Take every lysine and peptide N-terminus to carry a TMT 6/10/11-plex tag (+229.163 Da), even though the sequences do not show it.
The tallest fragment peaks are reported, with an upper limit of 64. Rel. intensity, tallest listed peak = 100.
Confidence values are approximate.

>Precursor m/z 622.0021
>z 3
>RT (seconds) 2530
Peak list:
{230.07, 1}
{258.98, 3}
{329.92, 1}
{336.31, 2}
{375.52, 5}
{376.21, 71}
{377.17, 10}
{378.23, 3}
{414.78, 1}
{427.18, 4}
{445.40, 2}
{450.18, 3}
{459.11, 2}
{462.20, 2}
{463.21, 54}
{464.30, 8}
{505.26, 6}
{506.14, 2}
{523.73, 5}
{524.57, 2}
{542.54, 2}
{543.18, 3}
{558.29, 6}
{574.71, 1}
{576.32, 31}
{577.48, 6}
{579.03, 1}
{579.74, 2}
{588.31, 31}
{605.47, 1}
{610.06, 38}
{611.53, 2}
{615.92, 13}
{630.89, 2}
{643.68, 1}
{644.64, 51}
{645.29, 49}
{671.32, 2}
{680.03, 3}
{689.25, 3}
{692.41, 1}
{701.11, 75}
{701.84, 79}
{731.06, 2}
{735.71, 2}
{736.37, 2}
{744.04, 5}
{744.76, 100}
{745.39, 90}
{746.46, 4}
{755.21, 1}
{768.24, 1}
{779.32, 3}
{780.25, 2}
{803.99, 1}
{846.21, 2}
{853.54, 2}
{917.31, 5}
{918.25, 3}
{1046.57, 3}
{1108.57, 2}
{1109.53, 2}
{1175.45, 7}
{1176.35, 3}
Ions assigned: y1 = 376.21 | y2 = 463.21 | y3 = 576.32 | b5 = 846.21 | b6 = 917.31 | b6²⁺ = 459.11 | b7 = 1046.57 | b7²⁺ = 523.73 | b8 = 1175.45 | b8²⁺ = 588.31 | b9²⁺ = 644.64 | b10²⁺ = 701.84 | b11²⁺ = 744.76 | y3-H2O = 558.29 | y4-H2O = 671.32 | b6-H2O²⁺ = 450.18 | y1 M+1 = 377.17 | y2 M+1 = 464.30 | y3 M+1 = 577.48 | b6 M+1 = 918.25 | b8 M+1 = 1176.35
Assignment: EEEQTAEEILSK (99%)
Modified residues: only the fixed ones | Bond coverage: 7 of 11 | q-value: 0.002 | From protein: Beta-adducin (ADD2, P35612) | Protein positions: 653-664 | Order not fixed by the main ion series: E1-T5

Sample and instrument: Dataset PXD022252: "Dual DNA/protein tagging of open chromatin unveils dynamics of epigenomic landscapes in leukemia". The material is from Homo sapiens. The sample: material: nuclear lysate; extract: streptavidin enrichment of biotin-tagged chromatin proteins. Protein digestion was performed with trypsin. The fragmentation method was CID, and the measurements were made on LTQ Orbitrap. Fragment tolerance: 0.5 m/z.